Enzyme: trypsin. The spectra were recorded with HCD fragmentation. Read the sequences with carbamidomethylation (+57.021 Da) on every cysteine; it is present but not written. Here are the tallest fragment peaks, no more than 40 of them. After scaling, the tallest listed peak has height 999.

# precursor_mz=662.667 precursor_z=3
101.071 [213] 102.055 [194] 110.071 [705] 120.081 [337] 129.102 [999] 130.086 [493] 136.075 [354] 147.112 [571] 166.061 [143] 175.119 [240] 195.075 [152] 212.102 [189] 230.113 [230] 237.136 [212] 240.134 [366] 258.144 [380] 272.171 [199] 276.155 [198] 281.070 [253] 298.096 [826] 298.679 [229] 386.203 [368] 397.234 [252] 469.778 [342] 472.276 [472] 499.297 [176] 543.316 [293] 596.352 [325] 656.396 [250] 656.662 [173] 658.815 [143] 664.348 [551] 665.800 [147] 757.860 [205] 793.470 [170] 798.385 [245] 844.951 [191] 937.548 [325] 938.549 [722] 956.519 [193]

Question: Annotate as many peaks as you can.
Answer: 129.102 [y1-H2O], 298.096 [b2], 110.071 [H immonium], 147.112 [y1], 130.086 [y1-NH3], 472.276 [y4], 258.144 [y2-H2O], 136.075 [Y immonium], 120.081 [F immonium], 543.316 [y5], 397.234 [y7++], 656.396 [y6], 230.113 [int. TQ], 101.071 [Q immonium], 757.860 [b12++], 276.155 [y2], 102.055 [E immonium], 956.519 [y8], 844.951 [y14++], 212.102 [int. TQ-H2O], 656.662 [precursor-H2O+++], 665.800 [b10++]

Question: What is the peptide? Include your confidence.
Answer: CHTQDKFIYHLAPVEK
Match confidence: 99%

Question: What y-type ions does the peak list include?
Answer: y1, y2, y4, y5, y6, y7, y8 and y14.

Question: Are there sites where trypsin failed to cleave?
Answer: 1 in total, after K6.